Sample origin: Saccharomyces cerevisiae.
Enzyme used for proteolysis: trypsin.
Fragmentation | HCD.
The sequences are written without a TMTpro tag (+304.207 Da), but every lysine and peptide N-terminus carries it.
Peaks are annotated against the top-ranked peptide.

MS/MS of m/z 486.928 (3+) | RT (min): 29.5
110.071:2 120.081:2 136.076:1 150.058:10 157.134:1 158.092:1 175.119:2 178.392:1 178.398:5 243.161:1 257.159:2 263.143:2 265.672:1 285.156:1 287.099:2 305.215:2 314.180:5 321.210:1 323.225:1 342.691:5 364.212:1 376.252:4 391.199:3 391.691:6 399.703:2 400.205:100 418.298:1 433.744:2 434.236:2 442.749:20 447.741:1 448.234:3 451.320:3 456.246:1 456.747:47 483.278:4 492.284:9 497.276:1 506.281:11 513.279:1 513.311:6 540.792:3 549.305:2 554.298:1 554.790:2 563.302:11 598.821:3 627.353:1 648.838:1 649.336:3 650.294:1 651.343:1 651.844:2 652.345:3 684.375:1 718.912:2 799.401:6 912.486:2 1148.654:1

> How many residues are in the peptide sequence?
11 residues.

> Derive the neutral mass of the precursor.
Using (m/z − 1.00728) × 3, the mass is 1457.762 Da.

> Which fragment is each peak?
immonium H at 110.071, y1 at 150.058, b2^2 at 257.159, y2 at 263.143, internal VNA at 285.156, internal NGD at 287.099, intact tag at 305.215, b3^2 at 314.180, b4^2 at 342.691, b1 at 376.252, b5-18^2 at 391.199, b5-17^2 at 391.691, b5^2 at 400.205, b6-18^2 at 447.741, b6-17^2 at 448.234, b6^2 at 456.747, b7-18^2 at 497.276, b7^2 at 506.281, b2 at 513.311, b8-18^2 at 554.298, b8-17^2 at 554.790, b8^2 at 563.302, b9^2 at 598.821, b3 at 627.353, b4 at 684.375, b5 at 799.401, b6 at 912.486

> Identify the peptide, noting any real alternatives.
AHNGDLVNAIM (prob. 99%)

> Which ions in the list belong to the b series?
b1, b2, b3, b4, b5, b6, b7, b8 and b9.

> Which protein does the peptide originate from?
Nascent polypeptide-associated complex subunit alpha (EGD2, P38879), residues 160 to 170.

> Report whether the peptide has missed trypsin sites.
Count: 0.

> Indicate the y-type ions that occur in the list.
y1 and y2.